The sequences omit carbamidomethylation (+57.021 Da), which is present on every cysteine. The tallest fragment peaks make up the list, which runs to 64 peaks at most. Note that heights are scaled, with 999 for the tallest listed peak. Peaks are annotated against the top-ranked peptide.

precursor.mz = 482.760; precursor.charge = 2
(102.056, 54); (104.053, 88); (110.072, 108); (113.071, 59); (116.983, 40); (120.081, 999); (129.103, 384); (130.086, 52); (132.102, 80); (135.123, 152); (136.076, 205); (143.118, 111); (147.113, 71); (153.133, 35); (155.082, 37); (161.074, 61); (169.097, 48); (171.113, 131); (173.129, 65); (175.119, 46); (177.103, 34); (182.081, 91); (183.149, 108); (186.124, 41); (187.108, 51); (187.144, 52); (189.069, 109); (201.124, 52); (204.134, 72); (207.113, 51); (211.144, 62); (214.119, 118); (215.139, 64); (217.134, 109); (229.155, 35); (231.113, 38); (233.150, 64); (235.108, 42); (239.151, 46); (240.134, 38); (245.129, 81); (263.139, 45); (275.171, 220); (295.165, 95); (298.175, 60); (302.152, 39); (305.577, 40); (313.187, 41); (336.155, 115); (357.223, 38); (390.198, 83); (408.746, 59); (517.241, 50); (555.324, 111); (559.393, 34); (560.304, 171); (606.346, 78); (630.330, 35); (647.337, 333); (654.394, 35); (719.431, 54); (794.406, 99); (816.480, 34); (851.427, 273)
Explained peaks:
| m/z | ion |
|---|---|
| 147.113 | y1 |
| 204.134 | y2 |
| 794.406 | y7 |
| 851.427 | y8 |
| 171.113 | b2 |
| 647.337 | b6 |
| 129.103 | y1-H2O |
| 130.086 | y1-NH3 |
| 186.124 | y2-H2O |
| 187.108 | y2-NH3 |
| 143.118 | a2 |
| 120.081 | imm F |
Candidate: LGFTIDNGK
Estimated probability: 99%
Monoisotopic mass: 963.5025 Da | Cleavages seen: 5 of 8 | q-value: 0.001 | Protein's organism: Mus musculus | Neutral mass: 963.505 Da

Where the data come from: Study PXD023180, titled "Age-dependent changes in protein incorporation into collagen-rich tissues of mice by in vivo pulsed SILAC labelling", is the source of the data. Species sampled: Mus musculus. Experimental condition: treatment: pulsed SILAC heavy lysine diet. Digestion was done with trypsin. Dissociation method: HCD.